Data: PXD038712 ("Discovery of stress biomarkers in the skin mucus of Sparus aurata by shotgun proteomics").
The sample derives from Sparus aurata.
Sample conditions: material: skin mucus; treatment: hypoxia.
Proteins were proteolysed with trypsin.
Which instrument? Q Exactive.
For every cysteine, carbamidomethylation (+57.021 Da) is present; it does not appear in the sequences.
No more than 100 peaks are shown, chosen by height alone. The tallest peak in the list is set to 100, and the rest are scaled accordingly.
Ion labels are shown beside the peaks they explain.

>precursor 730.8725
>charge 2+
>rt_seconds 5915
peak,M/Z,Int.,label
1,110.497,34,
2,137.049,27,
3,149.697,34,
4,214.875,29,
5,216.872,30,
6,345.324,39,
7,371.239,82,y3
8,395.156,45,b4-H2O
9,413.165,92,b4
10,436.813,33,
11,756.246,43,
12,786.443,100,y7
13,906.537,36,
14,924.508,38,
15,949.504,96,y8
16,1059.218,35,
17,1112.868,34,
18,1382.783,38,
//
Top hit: (pyro)-QVSDVYSNTLPVR
Probability correct: 0.90
Mods: cyclisation to pyroglutamate on the N-terminus; Formula: C64H101N17O22; Monoisotopic mass: 1459.7307 Da; Mass error: -0.2 ppm; Explained intensity: 48%; Backbone bonds with an ion: 4 of 12; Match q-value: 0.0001; Taxon: Sparus aurata; Order not shown by the fragments: Q1-D4, S7-L10, P11-R13